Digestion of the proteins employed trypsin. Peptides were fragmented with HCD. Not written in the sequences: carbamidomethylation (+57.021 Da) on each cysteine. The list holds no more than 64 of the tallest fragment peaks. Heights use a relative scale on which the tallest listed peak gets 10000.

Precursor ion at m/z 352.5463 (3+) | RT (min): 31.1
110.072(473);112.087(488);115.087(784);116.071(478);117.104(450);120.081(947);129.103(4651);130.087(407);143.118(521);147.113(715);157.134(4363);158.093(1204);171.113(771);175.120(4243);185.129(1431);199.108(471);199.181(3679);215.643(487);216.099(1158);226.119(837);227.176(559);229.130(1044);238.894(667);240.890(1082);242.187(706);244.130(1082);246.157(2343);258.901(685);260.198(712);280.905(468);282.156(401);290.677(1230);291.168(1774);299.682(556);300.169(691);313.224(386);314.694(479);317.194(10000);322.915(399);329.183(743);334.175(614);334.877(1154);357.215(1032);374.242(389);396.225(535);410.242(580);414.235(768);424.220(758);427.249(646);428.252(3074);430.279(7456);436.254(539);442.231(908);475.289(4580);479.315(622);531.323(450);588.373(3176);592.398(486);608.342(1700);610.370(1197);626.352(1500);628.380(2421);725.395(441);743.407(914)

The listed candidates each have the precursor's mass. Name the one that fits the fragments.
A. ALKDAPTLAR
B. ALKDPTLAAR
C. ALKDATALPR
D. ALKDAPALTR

Choose B, ALKDPTLAAR.

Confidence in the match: 0.99
Fragment annotation: y1 = 175.120 | y2 = 246.157 | y3 = 317.194 | y4 = 430.279 | y4(2+) = 215.643 | y5 = 531.323 | y6 = 628.380 | y6(2+) = 314.694 | y7 = 743.407 | y8(2+) = 436.254 | b2 = 185.129 | b3 = 313.224 | b4 = 428.252 | b6 = 626.352 | y1-NH3 = 158.093 | y2-NH3 = 229.130 | y3-NH3 = 300.169 | y6-H2O = 610.370 | y7-H2O = 725.395 | y8-H2O(2+) = 427.249 | b4-H2O = 410.242 | b6-H2O = 608.342 | a2 = 157.134 | int(PT-CO) = 171.113 | int(PT) = 199.108 | int(LK) = 242.187 | int(KD) = 244.130 | int(LKD) = 357.215 | int(KDPT) = 442.231 | Imm-R-NH3 = 112.087